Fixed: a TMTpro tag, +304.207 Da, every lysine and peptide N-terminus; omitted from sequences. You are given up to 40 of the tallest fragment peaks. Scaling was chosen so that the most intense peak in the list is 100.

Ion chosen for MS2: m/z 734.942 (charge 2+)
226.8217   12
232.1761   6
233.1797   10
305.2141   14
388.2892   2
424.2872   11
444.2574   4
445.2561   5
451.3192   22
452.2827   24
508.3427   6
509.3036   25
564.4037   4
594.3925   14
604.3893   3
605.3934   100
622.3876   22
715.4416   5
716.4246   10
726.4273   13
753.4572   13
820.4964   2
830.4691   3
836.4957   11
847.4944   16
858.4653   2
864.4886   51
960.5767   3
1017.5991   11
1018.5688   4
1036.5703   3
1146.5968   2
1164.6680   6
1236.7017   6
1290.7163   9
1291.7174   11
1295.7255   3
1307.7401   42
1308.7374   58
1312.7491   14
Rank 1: FGINQPGK
Reliability: 0.99
Modifications: only the fixed ones; Calculated mass: 1467.8695 Da; Explained intensity: 63%; Bonds covered: 6 of 7; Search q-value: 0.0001; Stretches of unproven order: N4-Q5
Fragment ions:
226.8217   12 "?"
232.1761   6 "?"
233.1797   10 "?"
305.2141   14 "tag ion"
388.2892   2 "?"
424.2872   11 "a1"
444.2574   4 "?"
445.2561   5 "?"
451.3192   22 "y1"
452.2827   24 "b1"
508.3427   6 "y2"
509.3036   25 "b2"
564.4037   4 "?"
594.3925   14 "a3"
604.3893   3 "?"
605.3934   100 "y3"
622.3876   22 "b3"
715.4416   5 "y4-H2O"
716.4246   10 "y4-NH3"
726.4273   13 "p-NH3++"
753.4572   13 "?"
820.4964   2 "?"
830.4691   3 "y5-NH3"
836.4957   11 "a5"
847.4944   16 "y5"
858.4653   2 "?"
864.4886   51 "b5"
960.5767   3 "y6"
1017.5991   11 "y7"
1018.5688   4 "b7"
1036.5703   3 "?"
1146.5968   2 "?"
1164.6680   6 "?"
1236.7017   6 "?"
1290.7163   9 "?"
1291.7174   11 "?"
1295.7255   3 "?"
1307.7401   42 "?"
1308.7374   58 "?"
1312.7491   14 "?"

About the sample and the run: Digestion: trypsin. Acquired on Orbitrap Fusion Lumos.